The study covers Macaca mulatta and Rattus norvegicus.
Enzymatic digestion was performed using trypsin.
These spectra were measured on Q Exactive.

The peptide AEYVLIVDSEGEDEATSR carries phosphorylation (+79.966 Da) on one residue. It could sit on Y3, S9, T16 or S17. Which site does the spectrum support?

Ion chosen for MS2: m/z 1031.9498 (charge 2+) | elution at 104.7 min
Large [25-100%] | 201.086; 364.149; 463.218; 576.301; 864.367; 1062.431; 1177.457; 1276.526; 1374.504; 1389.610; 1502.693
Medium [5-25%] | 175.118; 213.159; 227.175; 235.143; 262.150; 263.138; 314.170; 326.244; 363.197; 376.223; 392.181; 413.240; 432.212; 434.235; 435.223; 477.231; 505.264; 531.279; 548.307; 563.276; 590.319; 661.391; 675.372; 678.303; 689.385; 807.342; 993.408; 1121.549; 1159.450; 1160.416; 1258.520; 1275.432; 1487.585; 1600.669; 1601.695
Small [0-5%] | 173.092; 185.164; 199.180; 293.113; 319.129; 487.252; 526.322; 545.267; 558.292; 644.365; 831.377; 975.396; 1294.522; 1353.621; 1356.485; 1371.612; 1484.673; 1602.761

The site is S9: AEYVLIVDS[+79.9663]EGEDEATSR. What is seen for b3 at 364.149, b4 at 463.218 and b5 at 576.301 fits S9 and does not fit Y3. The evidence from y4 at 434.235, y5 at 563.276 and y8 at 864.367 fits S9 and not T16. The evidence from y4 at 434.235, y5 at 563.276 and y8 at 864.367 fits S9 and not S17.

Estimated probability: 99%
Fragment ions:
* 175.12 = y1
* 262.15 = y2
* 363.20 = y3
* 434.24 = y4
* 563.28 = y5
* 678.30 = y6
* 807.34 = y7
* 864.37 = y8
* 993.41 = y9
* 1160.42 = y10
* 1275.43 = y11
* 1374.50 = y12
* 1487.59 = y13
* 1600.67 = y14
* 201.09 = b2
* 364.15 = b3
* 463.22 = b4
* 576.30 = b5
* 689.39 = b6
* 545.27 = y5-H2O
* 975.40 = y9-H2O
* 1062.43 = y10-H3PO4
* 1177.46 = y11-H3PO4
* 1276.53 = y12-H3PO4
* 1356.49 = y12-H2O
* 1389.61 = y13-H3PO4
* 1502.69 = y14-H3PO4
* 558.29 = b5-H2O
* 173.09 = a2
* 435.22 = a4
* 548.31 = a5
* 661.39 = a6
* 185.16 = int VL-CO
* 199.18 = int LI-CO
* 213.16 = int VL
* 227.18 = int LI
* 235.14 = int YV-CO
* 263.14 = int YV
* 293.11 = int EY
* 326.24 = int VLI
* 376.22 = int YVL
* 392.18 = int EYV
* 505.26 = int EYVL